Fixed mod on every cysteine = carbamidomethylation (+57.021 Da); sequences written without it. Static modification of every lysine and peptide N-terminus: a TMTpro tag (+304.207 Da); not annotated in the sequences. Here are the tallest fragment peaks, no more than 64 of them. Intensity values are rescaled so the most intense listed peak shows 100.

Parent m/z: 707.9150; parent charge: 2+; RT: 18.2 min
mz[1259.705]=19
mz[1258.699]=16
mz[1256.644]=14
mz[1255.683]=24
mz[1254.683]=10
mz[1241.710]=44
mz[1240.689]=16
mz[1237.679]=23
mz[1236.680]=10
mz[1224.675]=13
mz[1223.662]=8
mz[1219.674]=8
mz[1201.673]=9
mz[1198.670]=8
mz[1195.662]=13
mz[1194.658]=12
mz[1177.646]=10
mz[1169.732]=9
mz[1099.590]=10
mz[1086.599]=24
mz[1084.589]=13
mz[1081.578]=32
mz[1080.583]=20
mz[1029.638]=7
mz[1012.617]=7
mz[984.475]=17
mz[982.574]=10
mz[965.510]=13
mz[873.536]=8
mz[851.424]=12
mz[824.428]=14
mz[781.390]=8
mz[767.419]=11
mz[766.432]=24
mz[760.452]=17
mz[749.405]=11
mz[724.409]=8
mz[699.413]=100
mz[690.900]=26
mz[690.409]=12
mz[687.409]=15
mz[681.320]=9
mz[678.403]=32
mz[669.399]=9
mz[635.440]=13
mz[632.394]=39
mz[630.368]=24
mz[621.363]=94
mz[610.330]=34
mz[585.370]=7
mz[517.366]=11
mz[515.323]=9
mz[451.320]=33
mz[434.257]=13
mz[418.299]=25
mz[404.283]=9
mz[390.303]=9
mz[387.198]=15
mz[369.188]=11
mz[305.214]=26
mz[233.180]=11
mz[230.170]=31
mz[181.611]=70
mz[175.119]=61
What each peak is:
* 451.320 = y(1) +K
* 635.440 = y(3) +AI
* 434.257 = b(1) +E
* 681.320 = b(3) +SC
* 851.424 = b(5) +VA
* 305.214 = cleaved tag
Plausible peptides: {"ESCVAIK": 0.90}
Modifications: only the fixed ones
Molecular formula: C49[13C]14H109N11[15N]4O18S
Precursor mass error: +0.5 ppm
Bond coverage: 5 of 6
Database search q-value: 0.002
From protein: Ephrin type-B receptor 4 (EPHB4, P54760)
Location: 641-647
Species: Homo sapiens

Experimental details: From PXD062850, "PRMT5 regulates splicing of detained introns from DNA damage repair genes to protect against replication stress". The sample was obtained from Homo sapiens. Urea lysis, reduction and alkylation, chloroform-methanol precipitation, LysC/trypsin digestion, TMT labelling, basic pH reversed-phase fractionation (96 concatenated to 24, 12 analysed), LC-MS/MS on Orbitrap Eclipse. Conditions of this sample: material: Merkel cell carcinoma cells. The proteins were cleaved with trypsin. Note that the data were acquired on Orbitrap Eclipse with HCD fragmentation.